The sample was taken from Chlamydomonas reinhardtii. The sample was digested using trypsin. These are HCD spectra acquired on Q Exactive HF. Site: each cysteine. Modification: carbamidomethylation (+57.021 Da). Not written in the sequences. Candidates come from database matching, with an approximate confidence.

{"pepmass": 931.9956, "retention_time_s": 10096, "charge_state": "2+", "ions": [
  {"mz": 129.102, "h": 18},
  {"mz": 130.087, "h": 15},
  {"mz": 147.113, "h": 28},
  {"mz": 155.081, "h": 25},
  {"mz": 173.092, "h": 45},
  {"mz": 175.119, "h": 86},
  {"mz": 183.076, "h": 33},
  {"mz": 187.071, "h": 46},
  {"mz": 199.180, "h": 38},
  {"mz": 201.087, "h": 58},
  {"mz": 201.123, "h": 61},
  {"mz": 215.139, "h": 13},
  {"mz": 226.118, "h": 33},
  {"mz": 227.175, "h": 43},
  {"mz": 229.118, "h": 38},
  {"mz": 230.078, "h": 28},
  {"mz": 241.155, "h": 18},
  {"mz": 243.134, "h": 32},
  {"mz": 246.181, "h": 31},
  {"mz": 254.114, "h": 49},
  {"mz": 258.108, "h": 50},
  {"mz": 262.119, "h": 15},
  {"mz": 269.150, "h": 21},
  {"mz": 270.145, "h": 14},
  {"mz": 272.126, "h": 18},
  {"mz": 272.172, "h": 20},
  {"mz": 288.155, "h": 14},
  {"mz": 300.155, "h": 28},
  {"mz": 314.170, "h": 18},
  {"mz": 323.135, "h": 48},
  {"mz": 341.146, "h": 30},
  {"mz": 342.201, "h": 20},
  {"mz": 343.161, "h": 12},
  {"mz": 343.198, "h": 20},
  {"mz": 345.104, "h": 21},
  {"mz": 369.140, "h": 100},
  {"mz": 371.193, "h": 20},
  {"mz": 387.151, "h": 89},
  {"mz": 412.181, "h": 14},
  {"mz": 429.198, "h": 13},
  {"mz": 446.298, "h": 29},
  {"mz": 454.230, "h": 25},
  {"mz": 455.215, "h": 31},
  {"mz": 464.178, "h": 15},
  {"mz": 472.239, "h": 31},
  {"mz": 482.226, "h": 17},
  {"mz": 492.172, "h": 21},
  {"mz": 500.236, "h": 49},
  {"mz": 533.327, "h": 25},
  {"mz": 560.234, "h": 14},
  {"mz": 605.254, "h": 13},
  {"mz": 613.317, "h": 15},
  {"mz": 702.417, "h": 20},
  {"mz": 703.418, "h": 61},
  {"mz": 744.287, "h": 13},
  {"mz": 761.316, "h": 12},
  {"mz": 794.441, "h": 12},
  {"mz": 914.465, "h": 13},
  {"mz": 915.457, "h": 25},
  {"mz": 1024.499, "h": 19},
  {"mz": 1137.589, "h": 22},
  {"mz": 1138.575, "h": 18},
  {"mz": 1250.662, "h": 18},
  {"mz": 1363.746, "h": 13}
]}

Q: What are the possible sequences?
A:
* EAADIIILDDNFSSIVK	99%

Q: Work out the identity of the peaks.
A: 369.140 = b4-H2O | 387.151 = b4 | 201.087 = b2 | 258.108 = internal AAD | 254.114 = b3-H2O | 500.236 = b5 | 173.092 = a2 | 183.076 = b2-H2O | 472.239 = a5 | 246.181 = y2 | 446.298 = y4 | 147.113 = y1 | 300.155 = internal ADI | 533.327 = y5 | 1137.589 = y10 | 492.172 = internal DDNF | 345.104 = internal DDN | 371.193 = internal AADI | 342.201 = internal DII | 1024.499 = y9 | 1250.662 = y11 | 129.102 = y1-H2O | 272.126 = b3 | 482.226 = b5-H2O | 613.317 = b6 | 464.178 = internal DNFS | 130.087 = y1-NH3 | 288.155 = internal SSI | 270.145 = internal SSI-H2O | 1363.746 = y12 | 794.441 = y7

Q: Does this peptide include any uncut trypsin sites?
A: Missed sites: 0.